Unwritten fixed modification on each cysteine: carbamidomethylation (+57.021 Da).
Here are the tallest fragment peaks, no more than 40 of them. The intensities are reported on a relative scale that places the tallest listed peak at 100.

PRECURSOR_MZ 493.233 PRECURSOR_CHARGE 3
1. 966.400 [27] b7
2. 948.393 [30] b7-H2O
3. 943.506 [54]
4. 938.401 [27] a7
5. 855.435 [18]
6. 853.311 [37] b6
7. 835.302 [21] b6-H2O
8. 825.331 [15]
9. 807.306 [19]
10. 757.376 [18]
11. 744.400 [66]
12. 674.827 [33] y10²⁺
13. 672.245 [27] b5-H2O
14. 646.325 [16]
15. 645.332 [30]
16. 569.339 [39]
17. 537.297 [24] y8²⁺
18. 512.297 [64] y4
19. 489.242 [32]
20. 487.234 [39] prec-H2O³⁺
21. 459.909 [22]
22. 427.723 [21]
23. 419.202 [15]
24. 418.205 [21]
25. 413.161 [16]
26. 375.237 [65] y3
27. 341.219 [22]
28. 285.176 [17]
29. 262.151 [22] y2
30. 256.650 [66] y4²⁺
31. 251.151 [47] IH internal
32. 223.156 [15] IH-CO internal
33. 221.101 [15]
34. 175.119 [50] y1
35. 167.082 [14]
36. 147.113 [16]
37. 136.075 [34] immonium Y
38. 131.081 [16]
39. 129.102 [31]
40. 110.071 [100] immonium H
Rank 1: ECDREYIHLSR
Probability: 99%
Runners-up: none found
Chemical formula: C61H96N20O21S; Calculated monoisotopic mass: 1476.6780 Da; Share of listed intensity explained: 58%; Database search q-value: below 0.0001; Species: Toxoplasma gondii; Neutral mass: 1476.677 Da; Residues whose order the peaks leave open: C2-D3, R4-Y6

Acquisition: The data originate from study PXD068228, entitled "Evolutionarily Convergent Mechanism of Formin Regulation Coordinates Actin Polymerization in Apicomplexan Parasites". The sample derives from Toxoplasma gondii ME49. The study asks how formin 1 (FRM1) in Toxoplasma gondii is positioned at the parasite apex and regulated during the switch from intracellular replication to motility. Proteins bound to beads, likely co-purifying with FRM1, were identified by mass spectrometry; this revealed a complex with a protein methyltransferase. Sample conditions: strain: ME49; extract: in-gel tryptic digest. Protein digestion was performed with trypsin. The measurements were made on Orbitrap Eclipse.